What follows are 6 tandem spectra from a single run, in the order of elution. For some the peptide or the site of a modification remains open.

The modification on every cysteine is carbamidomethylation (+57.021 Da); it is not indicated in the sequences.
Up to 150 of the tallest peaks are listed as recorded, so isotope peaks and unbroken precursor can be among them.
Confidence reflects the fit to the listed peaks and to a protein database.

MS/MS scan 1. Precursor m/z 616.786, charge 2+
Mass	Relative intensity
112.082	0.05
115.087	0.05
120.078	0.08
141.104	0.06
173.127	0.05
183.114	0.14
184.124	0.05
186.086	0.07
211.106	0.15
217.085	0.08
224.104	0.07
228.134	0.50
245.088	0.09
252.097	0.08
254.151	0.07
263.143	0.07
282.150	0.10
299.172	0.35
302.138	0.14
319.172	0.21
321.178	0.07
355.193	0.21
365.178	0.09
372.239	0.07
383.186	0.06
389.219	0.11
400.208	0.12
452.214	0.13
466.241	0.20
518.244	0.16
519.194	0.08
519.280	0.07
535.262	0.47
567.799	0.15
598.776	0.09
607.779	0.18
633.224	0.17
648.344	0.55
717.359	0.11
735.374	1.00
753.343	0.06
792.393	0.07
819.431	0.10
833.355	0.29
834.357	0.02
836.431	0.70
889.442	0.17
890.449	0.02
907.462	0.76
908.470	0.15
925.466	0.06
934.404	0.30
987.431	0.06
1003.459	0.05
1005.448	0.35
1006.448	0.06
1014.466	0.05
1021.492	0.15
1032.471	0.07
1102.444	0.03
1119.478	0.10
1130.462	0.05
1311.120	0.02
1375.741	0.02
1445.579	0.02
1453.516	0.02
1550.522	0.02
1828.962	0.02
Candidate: LNATSLS[Phospho]FGSR (0.99)
Measured neutral mass: 1231.557 Da
Annotation: 319.172 = y3 +GSR; 466.241 = y4 +F; 833.355 = y7 +SLS[Phospho]; 934.404 = y8 +T; 1005.448 = y9 +A; 1119.478 = y10 +N; 228.134 = b2 +LN; 299.172 = b3 +A; 535.262 = y5-H3PO4; 648.344 = y6-H3PO4; 735.374 = y7-H3PO4; 836.431 = y8-H3PO4; 907.462 = y9-H3PO4; 987.431 = y9-H2O; 211.106 = b2-NH3; 567.799 = precursor-H3PO4++; 607.779 = precursor-H2O++; 186.086 = int NA; 834.357 = y7 iso1; 908.470 = y9-H3PO4 iso1; 1006.448 = y9 iso1

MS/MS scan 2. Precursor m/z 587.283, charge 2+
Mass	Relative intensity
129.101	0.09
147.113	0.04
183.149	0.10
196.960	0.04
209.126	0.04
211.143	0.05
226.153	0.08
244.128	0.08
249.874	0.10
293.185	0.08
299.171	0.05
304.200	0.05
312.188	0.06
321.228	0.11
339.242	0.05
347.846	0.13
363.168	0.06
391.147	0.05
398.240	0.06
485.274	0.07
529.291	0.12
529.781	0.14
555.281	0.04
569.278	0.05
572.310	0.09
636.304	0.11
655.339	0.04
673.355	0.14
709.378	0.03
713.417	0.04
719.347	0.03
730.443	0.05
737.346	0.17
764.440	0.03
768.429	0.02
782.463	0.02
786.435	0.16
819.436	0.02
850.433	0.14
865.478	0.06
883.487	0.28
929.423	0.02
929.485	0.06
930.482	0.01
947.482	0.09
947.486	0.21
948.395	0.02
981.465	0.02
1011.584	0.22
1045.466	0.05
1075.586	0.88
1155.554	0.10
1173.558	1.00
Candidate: KPLTSSVS[Phospho]M[Oxidation]K (0.95)
Measured neutral mass: 1172.551 Da
Annotation: 147.113 = y1 +K; 948.395 = y8; 1045.466 = y9 +P; 226.153 = b2 +KP; 339.242 = b3 +L; 713.417 = b7; 129.101 = y1-H2O; 363.168 = y3-H3PO4; 636.304 = y6-H3PO4; 737.346 = y7-H3PO4; 850.433 = y8-H3PO4; 947.486 = y9-H3PO4; 981.465 = y9-CH4SO; 209.126 = b2-NH3; 321.228 = b3-H2O; 299.171 = b6-NH3++; 929.485 = b9-H3PO4; 555.281 = precursor-CH4SO++; 1173.558 = precursor; 930.482 = b9-H3PO4 iso1

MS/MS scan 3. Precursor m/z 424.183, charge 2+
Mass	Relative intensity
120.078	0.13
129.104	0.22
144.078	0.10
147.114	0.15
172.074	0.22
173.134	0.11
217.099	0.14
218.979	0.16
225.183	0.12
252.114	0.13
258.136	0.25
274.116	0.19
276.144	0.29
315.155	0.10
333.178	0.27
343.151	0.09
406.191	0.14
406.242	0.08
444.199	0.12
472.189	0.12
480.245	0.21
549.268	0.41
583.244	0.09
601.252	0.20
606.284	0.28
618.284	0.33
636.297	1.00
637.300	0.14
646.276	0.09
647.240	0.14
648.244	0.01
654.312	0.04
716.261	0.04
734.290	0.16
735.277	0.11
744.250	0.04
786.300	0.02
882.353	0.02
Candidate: LSS[Phospho]FGEK (0.95)
Measured neutral mass: 846.351 Da
Annotation: 147.114 = y1 +K; 333.178 = y3 +GE; 480.245 = y4 +F; 647.240 = y5 +S[Phospho]; 734.290 = y6 +S; 129.104 = y1-H2O; 549.268 = y5-H3PO4; 636.297 = y6-H3PO4; 716.261 = y6-H2O; 120.078 = immonium F; 637.300 = y6-H3PO4 iso1; 648.244 = y5 iso1

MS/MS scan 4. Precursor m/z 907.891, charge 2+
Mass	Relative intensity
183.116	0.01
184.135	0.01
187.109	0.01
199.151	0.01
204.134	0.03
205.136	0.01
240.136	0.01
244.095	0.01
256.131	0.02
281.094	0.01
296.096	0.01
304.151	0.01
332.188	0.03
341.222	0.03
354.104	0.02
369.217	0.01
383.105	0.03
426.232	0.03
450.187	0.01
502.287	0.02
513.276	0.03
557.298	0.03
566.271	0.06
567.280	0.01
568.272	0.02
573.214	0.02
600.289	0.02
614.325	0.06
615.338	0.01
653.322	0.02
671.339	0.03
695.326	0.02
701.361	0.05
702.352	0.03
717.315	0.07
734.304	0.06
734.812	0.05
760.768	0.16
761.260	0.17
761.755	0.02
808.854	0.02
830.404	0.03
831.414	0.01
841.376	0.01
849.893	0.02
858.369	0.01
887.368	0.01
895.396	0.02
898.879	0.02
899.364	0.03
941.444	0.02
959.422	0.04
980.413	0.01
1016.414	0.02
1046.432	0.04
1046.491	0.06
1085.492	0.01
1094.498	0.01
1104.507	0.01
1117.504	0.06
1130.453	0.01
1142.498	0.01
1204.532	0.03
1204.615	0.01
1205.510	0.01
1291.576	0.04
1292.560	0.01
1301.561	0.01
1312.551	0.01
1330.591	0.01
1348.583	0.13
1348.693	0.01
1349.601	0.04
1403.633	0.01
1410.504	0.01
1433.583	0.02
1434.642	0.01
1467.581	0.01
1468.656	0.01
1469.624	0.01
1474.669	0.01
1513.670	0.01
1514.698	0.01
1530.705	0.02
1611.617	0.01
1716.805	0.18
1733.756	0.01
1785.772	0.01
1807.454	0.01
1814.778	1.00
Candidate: S[Phospho]VSLGSSASEESGPQQGK (0.50); SVS[Phospho]LGSSASEESGPQQGK (0.45)
Measured neutral mass: 1813.767 Da
Annotation (first sequence): 204.134 = y2 +GK; 332.188 = y3 +Q; 557.298 = y5 +PQ; 614.325 = y6 +G; 701.361 = y7 +S; 830.404 = y8 +E; 959.422 = y9 +E; 1046.491 = y10 +S; 1117.504 = y11 +A; 1204.532 = y12 +S; 1291.576 = y13 +S; 1348.583 = y14 +G; 354.104 = b3 +S[Phospho]VS; 1611.617 = b16; 187.109 = y2-NH3; 941.444 = y9-H2O; 1330.591 = y14-H2O; 1530.705 = y16-H2O; 256.131 = b3-H3PO4; 369.217 = b4-H3PO4; 426.232 = b5-H3PO4; 513.276 = b6-H3PO4; 600.289 = b7-H3PO4; 671.339 = b8-H3PO4; 1513.670 = b16-H3PO4; 898.879 = precursor-H2O++; 899.364 = precursor-NH3++; 1814.778 = precursor; 205.136 = y2 iso1; 831.414 = y8 iso1

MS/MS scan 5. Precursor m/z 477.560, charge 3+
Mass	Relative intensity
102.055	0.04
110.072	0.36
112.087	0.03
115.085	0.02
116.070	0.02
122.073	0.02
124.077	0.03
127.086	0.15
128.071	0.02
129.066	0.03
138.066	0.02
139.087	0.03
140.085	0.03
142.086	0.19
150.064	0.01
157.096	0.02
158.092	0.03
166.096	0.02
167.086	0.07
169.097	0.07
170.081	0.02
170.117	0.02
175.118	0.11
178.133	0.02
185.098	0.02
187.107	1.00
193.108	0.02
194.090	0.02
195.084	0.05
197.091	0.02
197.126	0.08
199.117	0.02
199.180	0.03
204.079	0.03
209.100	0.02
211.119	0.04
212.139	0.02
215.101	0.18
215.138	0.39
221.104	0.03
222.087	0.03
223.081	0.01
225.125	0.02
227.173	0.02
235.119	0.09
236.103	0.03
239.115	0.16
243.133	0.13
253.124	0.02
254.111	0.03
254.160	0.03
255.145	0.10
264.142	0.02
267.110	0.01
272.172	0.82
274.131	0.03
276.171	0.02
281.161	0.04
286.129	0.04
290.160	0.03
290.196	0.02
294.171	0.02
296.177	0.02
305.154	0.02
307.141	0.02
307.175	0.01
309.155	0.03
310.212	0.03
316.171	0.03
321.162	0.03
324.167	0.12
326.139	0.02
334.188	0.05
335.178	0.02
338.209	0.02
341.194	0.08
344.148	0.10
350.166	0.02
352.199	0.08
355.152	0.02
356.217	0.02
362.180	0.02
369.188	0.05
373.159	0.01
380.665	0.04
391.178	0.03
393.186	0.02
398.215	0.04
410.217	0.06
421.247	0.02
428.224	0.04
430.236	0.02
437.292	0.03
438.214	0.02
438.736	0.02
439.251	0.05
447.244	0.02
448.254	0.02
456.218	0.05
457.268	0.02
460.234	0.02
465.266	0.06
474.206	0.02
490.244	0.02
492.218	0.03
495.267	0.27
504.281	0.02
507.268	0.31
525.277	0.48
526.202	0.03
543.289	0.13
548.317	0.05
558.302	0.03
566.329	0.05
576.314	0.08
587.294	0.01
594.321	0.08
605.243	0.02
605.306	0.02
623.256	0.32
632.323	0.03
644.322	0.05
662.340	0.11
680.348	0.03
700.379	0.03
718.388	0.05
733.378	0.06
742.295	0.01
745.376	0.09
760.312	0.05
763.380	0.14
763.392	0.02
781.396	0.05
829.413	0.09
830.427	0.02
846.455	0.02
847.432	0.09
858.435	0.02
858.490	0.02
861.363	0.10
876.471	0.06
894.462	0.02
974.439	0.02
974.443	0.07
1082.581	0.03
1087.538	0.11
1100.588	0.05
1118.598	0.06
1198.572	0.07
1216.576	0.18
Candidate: DVEIITHPSS[Phospho]PR (0.95)
Measured neutral mass: 1429.658 Da
Annotation: 175.118 = y1 +R; 272.172 = y2 +P; 526.202 = y4 +SS[Phospho]; 623.256 = y5 +P; 760.312 = y6 +H; 380.665 = y6++; 861.363 = y7 +T; 974.443 = y8 +I; 1087.538 = y9 +I; 1216.576 = y10 +E; 215.101 = b2 +DV; 344.148 = b3 +E; 158.092 = y1-NH3; 254.160 = y2-H2O; 255.145 = y2-NH3; 341.194 = y3-H3PO4; 428.224 = y4-H3PO4; 525.277 = y5-H3PO4; 605.243 = y5-H2O; 662.340 = y6-H3PO4; 742.295 = y6-H2O; 763.380 = y7-H3PO4; 876.471 = y8-H3PO4; 438.736 = y8-H3PO4++; 1118.598 = y10-H3PO4; 1198.572 = y10-H2O; 197.091 = b2-H2O; 326.139 = b3-H2O; 187.107 = a2; 211.119 = int TH-CO; 215.138 = int IT; 221.104 = int TH-H2O; 225.125 = int EI-H2O; 235.119 = int HP; 239.115 = int TH; 243.133 = int EI; 334.188 = int ITH-H2O; 338.209 = int EII-H2O; 352.199 = int ITH; 356.217 = int EII; 457.268 = int EIIT; 102.055 = immonium E; 110.072 = immonium H; 112.087 = immonium R-NH3

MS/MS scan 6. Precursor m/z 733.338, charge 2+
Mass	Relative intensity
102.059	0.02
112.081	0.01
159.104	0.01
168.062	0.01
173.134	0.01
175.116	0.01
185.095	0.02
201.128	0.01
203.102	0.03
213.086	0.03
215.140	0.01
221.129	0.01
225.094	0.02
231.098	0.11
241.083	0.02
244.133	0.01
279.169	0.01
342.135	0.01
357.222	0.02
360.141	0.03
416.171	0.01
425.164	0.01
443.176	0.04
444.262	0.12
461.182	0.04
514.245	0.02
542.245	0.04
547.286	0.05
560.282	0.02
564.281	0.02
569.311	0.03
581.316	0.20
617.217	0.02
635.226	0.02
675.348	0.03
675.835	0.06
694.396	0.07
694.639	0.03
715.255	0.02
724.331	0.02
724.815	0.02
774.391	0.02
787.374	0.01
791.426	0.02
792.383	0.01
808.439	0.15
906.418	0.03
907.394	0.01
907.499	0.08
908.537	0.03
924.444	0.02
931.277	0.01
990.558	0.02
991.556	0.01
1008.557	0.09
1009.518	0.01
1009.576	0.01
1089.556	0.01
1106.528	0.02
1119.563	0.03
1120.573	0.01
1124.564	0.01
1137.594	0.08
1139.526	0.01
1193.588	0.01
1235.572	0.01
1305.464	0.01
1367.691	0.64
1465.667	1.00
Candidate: TEETVNLHSLS[Phospho]R (0.80); TEETVNLHS[Phospho]LSR (0.20)
Measured neutral mass: 1464.661 Da
Annotation (first sequence): 175.116 = y1 +R; 792.383 = y6; 906.418 = y7 +N; 1106.528 = y9 +TV; 1235.572 = y10 +E; 231.098 = b2 +TE; 360.141 = b3 +E; 461.182 = b4 +T; 787.374 = b7 +VNL; 924.444 = b8 +H; 1124.564 = b10 +SL; 357.222 = y3-H3PO4; 444.262 = y4-H3PO4; 581.316 = y5-H3PO4; 694.396 = y6-H3PO4; 808.439 = y7-H3PO4; 907.499 = y8-H3PO4; 1008.557 = y9-H3PO4; 1137.594 = y10-H3PO4; 569.311 = y10-H3PO4++; 213.086 = b2-H2O; 342.135 = b3-H2O; 443.176 = b4-H2O; 542.245 = b5-H2O; 1193.588 = b11-H3PO4; 203.102 = a2; 724.331 = precursor-H2O++; 724.815 = precursor-NH3++; 1465.667 = precursor

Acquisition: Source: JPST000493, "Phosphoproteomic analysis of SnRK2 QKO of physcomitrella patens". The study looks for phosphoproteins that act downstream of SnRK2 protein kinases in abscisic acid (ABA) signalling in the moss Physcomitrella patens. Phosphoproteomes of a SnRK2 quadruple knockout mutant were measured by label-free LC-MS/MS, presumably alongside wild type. Phosphopeptide analysis by LC-MS/MS on a TripleTOF 5600; identification with Mascot and label-free quantification with Skyline. Experimental condition: organism: Physcomitrella patens. Cleavage enzyme: trypsin. Acquisition instrument: TripleTOF 5600.